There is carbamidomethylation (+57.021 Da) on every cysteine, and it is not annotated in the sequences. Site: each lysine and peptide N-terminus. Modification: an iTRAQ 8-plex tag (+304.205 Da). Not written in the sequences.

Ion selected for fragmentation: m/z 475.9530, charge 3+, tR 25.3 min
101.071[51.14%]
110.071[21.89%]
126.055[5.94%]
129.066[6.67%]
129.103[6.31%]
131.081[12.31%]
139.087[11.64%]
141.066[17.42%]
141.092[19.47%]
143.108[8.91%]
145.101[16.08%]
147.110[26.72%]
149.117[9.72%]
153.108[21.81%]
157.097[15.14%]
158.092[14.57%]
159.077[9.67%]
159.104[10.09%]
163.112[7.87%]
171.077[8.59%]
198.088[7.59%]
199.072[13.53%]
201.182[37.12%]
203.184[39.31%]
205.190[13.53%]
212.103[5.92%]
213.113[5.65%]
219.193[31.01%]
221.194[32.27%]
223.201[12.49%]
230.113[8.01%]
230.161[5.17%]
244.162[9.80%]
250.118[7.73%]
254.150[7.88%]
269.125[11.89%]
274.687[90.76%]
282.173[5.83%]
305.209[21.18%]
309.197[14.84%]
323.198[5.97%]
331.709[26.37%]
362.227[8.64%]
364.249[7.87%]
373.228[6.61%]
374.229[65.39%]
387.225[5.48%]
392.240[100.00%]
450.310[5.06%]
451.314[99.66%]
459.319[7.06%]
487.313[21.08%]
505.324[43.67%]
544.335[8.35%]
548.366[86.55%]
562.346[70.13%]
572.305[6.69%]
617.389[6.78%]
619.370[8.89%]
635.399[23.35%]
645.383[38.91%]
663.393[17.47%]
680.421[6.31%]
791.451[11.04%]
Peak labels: Imm-Q at 101.071, internal-TQ-H2O at 212.103, internal-TQ at 230.113, y2 2+ at 274.687, cleaved tag at 305.209, y3-H2O 2+ at 309.197, a1 at 364.249, y4-H2O 2+ at 373.228, b1 at 392.240, y1 at 451.314, b2-H2O at 487.313, b2 at 505.324, b3-H2O at 544.335, y2 at 548.366, b3 at 562.346, y3-H2O at 617.389, y3 at 635.399, b4-H2O at 645.383, b4 at 663.393, b5 at 791.451
Call: SLGTQSPK
How sure: 99%
Modified residues: only the fixed ones
Molecular formula: C48[13C]14H108N16[15N]2O19
Error: -5.4 ppm
Backbone bonds with an ion: 7 of 7
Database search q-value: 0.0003
Taxon: Capra hircus
Observed mass: 1424.837 Da

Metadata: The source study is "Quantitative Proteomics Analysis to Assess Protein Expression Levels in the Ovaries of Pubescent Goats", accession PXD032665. The sample derives from Capra hircus. Sample conditions: strain: Anhui white goat; material: ovary; itraq mix: prepubertal and pubertal ovaries. Proteolysis: trypsin. The data come from Q Exactive HF.